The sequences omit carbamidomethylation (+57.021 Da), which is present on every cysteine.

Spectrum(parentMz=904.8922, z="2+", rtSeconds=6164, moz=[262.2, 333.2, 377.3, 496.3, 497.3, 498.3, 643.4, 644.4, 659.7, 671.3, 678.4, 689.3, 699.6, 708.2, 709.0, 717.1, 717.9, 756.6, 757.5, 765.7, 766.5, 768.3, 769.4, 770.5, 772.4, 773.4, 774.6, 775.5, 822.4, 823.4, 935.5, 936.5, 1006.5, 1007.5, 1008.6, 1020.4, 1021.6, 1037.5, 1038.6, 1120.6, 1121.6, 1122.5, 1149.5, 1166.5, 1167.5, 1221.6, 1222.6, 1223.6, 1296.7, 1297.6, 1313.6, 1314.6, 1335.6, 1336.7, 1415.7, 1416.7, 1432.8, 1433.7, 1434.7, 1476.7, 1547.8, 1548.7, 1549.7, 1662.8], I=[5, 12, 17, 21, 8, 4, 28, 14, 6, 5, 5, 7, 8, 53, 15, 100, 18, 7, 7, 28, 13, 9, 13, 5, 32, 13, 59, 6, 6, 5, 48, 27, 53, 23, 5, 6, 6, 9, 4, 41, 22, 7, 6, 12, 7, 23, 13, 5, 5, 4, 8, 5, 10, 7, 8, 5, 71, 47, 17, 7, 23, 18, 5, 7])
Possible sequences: {"FNDPNTNAYEFYADK": 0.99}
Elemental formula: C82H109N19O28
Calculated monoisotopic mass: 1807.7689 Da
Explained intensity: 75%
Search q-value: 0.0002
From protein: Aminopeptidase N (B9G79_06635, A0A1Z3N738)
Protein positions: 799-813
Residues the ladder does not order: F1-N2, A13-D14
Labelled peaks: 333.2 (y3); 377.3 (b3); 496.3 (y4); 497.3 (y4 isotope); 643.4 (y5); 644.4 (y5 isotope); 671.3 (b6-H2O); 689.3 (b6); 717.1 (y12++); 772.4 (y6); 773.4 (y6 isotope); 774.6 (y13++); 822.4 (y14-H2O++); 935.5 (y7); 936.5 (y7 isotope); 1006.5 (y8); 1007.5 (y8 isotope); 1020.4 (b9-NH3); 1037.5 (b9); 1038.6 (b9 isotope); 1120.6 (y9); 1121.6 (y9 isotope); 1149.5 (b10-NH3); 1166.5 (b10); 1167.5 (b10 isotope); 1221.6 (y10); 1222.6 (y10 isotope); 1296.7 (b11-NH3); 1297.6 (b11-NH3 isotope); 1313.6 (b11); 1314.6 (b11 isotope); 1335.6 (y11); 1336.7 (y11 isotope); 1415.7 (y12-NH3); 1416.7 (y12-NH3 isotope); 1432.8 (y12); 1433.7 (y12 isotope); 1476.7 (b12); 1547.8 (y13 or b13); 1662.8 (b14)

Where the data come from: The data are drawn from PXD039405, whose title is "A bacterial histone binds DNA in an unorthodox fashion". Experimental condition: organism: Bdellovibrio bacteriovorus; material: cells; extract: sucrose gradient top fraction (soluble cytosolic proteins); method: LTQ Orbitrap Velos, CID, 120 min stepped gradient. enzyme=trypsin. Fragmentation type: CID. MS2 resolution: low (0.5 m/z tolerance).